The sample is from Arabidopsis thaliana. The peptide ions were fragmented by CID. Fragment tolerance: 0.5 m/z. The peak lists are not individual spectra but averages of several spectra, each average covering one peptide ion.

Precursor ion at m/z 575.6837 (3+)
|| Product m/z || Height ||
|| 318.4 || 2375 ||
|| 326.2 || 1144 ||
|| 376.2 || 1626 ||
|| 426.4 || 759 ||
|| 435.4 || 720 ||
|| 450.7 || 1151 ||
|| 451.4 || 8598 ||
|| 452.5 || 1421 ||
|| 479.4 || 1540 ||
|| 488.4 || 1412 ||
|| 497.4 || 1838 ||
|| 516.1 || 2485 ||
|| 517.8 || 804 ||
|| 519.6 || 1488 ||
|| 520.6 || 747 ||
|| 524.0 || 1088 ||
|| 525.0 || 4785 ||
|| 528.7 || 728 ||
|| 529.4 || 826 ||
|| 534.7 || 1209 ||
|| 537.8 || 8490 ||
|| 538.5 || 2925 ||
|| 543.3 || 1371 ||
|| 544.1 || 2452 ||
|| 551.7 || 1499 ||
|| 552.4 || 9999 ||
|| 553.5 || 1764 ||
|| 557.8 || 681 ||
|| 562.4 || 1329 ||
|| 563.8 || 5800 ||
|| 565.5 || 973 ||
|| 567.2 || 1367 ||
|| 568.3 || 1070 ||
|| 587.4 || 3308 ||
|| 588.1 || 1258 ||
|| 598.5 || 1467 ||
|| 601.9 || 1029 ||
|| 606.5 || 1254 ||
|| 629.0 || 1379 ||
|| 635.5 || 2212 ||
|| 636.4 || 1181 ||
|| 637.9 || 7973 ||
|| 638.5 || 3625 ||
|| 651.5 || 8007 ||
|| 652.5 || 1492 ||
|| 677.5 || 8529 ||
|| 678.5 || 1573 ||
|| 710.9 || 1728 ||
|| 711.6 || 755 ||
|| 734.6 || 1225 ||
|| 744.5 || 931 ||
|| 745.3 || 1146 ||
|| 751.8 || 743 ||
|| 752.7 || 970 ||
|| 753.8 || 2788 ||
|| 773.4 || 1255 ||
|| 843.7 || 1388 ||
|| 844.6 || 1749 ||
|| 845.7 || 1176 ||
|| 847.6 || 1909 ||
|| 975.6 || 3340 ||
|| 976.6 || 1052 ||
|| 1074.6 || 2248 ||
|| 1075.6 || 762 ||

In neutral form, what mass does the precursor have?
That works out to 1724.029 Da: (m/z − 1.00728) × 3.

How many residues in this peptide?
12 residues in total.

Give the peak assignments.
y1 = 451.4 | y1 isotope = 452.5 | b8-H2O++ = 479.4 | b8++ = 488.4 | y8++ = 525.0 | b9-H2O++ = 528.7 | b9++ = 537.8 | y2 = 552.4 | y2 isotope = 553.5 | b10++ = 587.4 | b3 = 606.5 | b11-H2O++ = 629.0 | b11++ = 637.9 | y3 = 651.5 | y3 isotope = 652.5 | b4 = 677.5 | b4 isotope = 678.5 | b8 = 975.6 | b8 isotope = 976.6 | b9 = 1074.6 | b9 isotope = 1075.6

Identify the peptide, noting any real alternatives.
[+304.2054]-TSLAPGSGVVTK[+304.2054]
P(correct): 99%
Competing matches: none

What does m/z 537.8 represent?
The peak at m/z 537.8 belongs to b9++, i.e. the first 9 residues (TSLAPGSGV), charge 2+.

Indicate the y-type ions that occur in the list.
y1, y2, y3 and y8.